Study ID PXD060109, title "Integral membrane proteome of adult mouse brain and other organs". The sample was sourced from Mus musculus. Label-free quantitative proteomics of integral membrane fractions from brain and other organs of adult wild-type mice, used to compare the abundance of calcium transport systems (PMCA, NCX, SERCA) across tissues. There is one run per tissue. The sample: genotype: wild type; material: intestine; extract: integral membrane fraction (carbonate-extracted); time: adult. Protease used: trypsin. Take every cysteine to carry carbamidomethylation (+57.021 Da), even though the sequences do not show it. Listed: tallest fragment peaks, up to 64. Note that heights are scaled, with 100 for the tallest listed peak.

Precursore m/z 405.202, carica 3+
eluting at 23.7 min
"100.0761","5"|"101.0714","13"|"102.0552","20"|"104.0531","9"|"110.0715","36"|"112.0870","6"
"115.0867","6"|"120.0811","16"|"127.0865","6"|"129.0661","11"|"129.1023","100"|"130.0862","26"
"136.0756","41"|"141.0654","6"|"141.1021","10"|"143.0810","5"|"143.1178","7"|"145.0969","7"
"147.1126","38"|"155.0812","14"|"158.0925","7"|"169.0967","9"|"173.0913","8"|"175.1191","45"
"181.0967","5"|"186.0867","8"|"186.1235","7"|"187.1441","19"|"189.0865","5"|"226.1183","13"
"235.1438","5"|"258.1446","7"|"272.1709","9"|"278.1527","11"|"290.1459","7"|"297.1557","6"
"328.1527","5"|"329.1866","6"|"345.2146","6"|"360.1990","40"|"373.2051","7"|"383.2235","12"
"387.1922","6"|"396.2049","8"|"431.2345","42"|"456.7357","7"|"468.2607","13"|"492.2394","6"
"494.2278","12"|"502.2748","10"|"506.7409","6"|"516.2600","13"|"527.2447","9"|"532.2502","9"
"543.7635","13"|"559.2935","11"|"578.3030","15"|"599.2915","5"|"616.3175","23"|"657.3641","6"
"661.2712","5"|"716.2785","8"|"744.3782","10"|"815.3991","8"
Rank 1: ATEPAGAGGAAGQR [0.99]
Modifications: none | Chemical formula: C48H80N18O19 | Intensity explained: 36% | Cleavages seen: 11 of 13 | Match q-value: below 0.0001 | From protein: Solute carrier family 35 (UDP-N-acetylglucosamine (UDP-GlcNAc) transporter), member 3 (Slc35a3, E9Q3V2) | Position in protein: 90-103 | Protein's organism: Mus musculus | Residues the ladder does not order: A1-T2, G12-Q13
Annotation:
"100.0761","5" [unassigned]|"101.0714","13" [immonium Q]|"102.0552","20" [immonium E]|"104.0531","9" [unassigned]|"110.0715","36" [unassigned]|"112.0870","6" [immonium R-NH3]
"115.0867","6" [unassigned]|"120.0811","16" [unassigned]|"127.0865","6" [unassigned]|"129.0661","11" [unassigned]|"129.1023","100" [unassigned]|"130.0862","26" [unassigned]
"136.0756","41" [unassigned]|"141.0654","6" [unassigned]|"141.1021","10" [unassigned]|"143.0810","5" [unassigned]|"143.1178","7" [unassigned]|"145.0969","7" [a2]
"147.1126","38" [unassigned]|"155.0812","14" [b2-H2O]|"158.0925","7" [y1-NH3]|"169.0967","9" [unassigned]|"173.0913","8" [b2]|"175.1191","45" [y1]
"181.0967","5" [unassigned]|"186.0867","8" [int. GAG]|"186.1235","7" [unassigned]|"187.1441","19" [unassigned]|"189.0865","5" [unassigned]|"226.1183","13" [int. PAG]
"235.1438","5" [unassigned]|"258.1446","7" [unassigned]|"272.1709","9" [unassigned]|"278.1527","11" [unassigned]|"290.1459","7" [unassigned]|"297.1557","6" [int. PAGA]
"328.1527","5" [int. TEP]|"329.1866","6" [unassigned]|"345.2146","6" [unassigned]|"360.1990","40" [y3]|"373.2051","7" [unassigned]|"383.2235","12" [unassigned]
"387.1922","6" [unassigned]|"396.2049","8" [unassigned]|"431.2345","42" [y4]|"456.7357","7" [y11++]|"468.2607","13" [unassigned]|"492.2394","6" [unassigned]
"494.2278","12" [unassigned]|"502.2748","10" [y5]|"506.7409","6" [unassigned]|"516.2600","13" [unassigned]|"527.2447","9" [b6]|"532.2502","9" [unassigned]
"543.7635","13" [unassigned]|"559.2935","11" [y6]|"578.3030","15" [unassigned]|"599.2915","5" [y7-NH3]|"616.3175","23" [y7]|"657.3641","6" [unassigned]
"661.2712","5" [unassigned]|"716.2785","8" [unassigned]|"744.3782","10" [y9]|"815.3991","8" [y10]